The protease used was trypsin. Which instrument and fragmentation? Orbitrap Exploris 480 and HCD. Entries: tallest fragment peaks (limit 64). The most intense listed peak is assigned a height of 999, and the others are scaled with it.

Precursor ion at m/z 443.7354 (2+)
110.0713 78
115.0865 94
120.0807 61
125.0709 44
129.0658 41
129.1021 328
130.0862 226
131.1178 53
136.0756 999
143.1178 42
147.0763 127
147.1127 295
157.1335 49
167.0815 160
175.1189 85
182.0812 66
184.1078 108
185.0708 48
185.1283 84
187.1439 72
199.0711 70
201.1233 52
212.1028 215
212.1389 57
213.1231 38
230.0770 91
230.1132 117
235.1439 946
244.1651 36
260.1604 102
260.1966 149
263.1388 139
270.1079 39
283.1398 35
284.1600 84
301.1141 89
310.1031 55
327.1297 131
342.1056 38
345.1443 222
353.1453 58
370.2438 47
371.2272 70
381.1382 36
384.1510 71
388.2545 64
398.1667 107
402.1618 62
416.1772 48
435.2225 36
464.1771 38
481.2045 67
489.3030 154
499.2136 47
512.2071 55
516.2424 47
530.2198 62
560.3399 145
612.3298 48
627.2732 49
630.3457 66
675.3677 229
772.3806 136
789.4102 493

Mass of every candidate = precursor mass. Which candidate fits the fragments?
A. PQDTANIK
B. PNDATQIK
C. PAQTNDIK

Answer B: PNDATQIK.

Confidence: almost certain, 99%
Assignments: y1-H2O+ (129.1021), y1-NH3+ (130.0862), y1+ (147.1127), a2+ (184.1078), b2+ (212.1028), y2+ (260.1966), NDA internal (301.1141), b3-NH3+ (310.1031), b3+ (327.1297), y3-H2O+ (370.2438), y3-NH3+ (371.2272), b4-NH3+ (381.1382), y3+ (388.2545), b4+ (398.1667), NDAT internal (402.1618), DATQ internal (416.1772), precursor-NH3++ (435.2225), b5-H2O+ (481.2045), y4+ (489.3030), b5+ (499.2136), y5+ (560.3399), b6+ (627.2732), y6+ (675.3677), y7-NH3+ (772.3806), y7+ (789.4102)